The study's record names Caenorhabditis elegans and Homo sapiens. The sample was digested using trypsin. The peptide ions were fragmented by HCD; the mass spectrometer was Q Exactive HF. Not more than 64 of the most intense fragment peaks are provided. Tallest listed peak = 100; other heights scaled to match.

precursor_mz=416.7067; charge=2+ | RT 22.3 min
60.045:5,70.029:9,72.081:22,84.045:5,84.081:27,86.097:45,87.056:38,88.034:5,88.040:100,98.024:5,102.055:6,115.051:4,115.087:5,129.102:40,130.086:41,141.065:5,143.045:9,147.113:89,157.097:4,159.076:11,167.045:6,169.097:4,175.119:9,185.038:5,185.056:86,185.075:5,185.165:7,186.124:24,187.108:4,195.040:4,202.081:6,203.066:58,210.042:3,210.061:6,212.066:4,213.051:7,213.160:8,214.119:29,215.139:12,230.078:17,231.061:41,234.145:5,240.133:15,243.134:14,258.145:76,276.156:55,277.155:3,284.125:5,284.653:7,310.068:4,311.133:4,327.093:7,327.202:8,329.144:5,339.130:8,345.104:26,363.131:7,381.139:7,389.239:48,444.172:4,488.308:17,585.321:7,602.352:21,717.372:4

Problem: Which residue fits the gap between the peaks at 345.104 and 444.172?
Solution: The residue matching the gap of 99.068 is valine (V), residue mass 99.068.

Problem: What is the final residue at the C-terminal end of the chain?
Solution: K, that is, lysine.

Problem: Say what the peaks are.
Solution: 147.113 y1, 276.156 y2, 389.239 y3, 488.308 y4, 602.352 y5, 717.372 y6, 231.061 b2, 345.104 b3, 444.172 b4, 129.102 y1-18, 130.086 y1-17, 258.145 y2-18, 585.321 y5-17, 213.051 b2-18, 327.093 b3-18, 88.040 a1, 203.066 a2, 185.165 int(VI-28), 186.124 int(NV-28), 202.081 int(DN-28), 213.160 int(VI), 214.119 int(NV), 215.139 int(IE-28), 230.078 int(DN), 243.134 int(IE), 327.202 int(NVI), 329.144 int(DNV), 72.081 Imm-V, 84.045 Imm-E-18, 84.081 Imm-K-17, 86.097 Imm-L/I, 87.056 Imm-N, 102.055 Imm-E

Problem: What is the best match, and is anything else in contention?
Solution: DDNVIEK
Match confidence: 99%

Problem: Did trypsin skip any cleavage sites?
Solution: Zero missed sites.

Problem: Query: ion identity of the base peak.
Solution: m/z: 88.040 | Ion: a1 | Description: the first residue (D), charge 1+, minus CO

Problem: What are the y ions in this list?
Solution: y1, y2, y3, y4, y5 and y6.